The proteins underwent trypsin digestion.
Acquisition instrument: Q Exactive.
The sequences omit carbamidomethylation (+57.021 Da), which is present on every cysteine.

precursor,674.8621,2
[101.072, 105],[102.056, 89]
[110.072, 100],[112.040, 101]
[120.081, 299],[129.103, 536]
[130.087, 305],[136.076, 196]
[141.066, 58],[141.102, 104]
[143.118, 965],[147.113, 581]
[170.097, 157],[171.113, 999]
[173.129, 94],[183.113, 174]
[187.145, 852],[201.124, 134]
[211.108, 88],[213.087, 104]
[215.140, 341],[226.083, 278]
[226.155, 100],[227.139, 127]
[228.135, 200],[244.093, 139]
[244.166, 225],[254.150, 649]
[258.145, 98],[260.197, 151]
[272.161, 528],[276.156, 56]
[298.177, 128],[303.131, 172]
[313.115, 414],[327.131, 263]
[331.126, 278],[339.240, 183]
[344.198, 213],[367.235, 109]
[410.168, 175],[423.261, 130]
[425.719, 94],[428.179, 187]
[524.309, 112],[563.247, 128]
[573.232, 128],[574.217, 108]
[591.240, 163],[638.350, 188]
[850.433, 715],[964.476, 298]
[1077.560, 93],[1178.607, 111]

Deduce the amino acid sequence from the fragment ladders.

Neutral mass 1347.710 Da (precursor m/z 674.8621, 2+).

The y series is read from the C-terminus and starts from water plus a proton (19.018):
y1 147.113: +128.095 = K
y2 260.197: +113.084 = L/I
y3 423.261: +163.064 = Y
y4 524.309: +101.048 = T
y5 638.350: +114.041 = N
y7 850.433: +212.083 = possibly D + P (order not shown)
y8 964.476: +114.043 = N
y9 1077.560: +113.084 = L/I
y10 1178.607: +101.047 = T
MH+ exceeds the last y ion by 170.11, corresponding to possibly A + V, or G + L/I (order not shown)

From the N-terminus, the b series, with one proton (1.007) as its origin:
b2 171.113: +170.106 = possibly A + V, or G + L/I (order not shown)
b3 272.161: +101.048 = T

Partial sequence: [gap 170.106]TLN[gap 212.083]NTYLK. L stands for leucine or isoleucine, which have the same mass.

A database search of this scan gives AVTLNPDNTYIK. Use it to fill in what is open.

AV weighs 170.106, for the gap of 170.106.
PD weighs 212.080, for the gap of 212.083.
The peptide's calculated mass is 1347.703 Da.

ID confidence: 99%
Matched peaks:
129.103 → y1-18
130.087 → y1-17
136.076 → immonium Y
143.118 → a2
147.113 → y1
171.113 → b2
173.129 → int VT-28
183.113 → int VT-18
187.145 → int TL-28
201.124 → int VT
213.087 → int PD
215.140 → int TL
228.135 → int LN
244.166 → a3
254.150 → b3-18
260.197 → y2
272.161 → b3
313.115 → int DNT-18
327.131 → int NPD
331.126 → int DNT
367.235 → b4-18
423.261 → y3
425.719 → y7^2
428.179 → int PDNT
524.309 → y4
591.240 → int PDNTY
638.350 → y5
850.433 → y7
964.476 → y8
1077.560 → y9
1178.607 → y10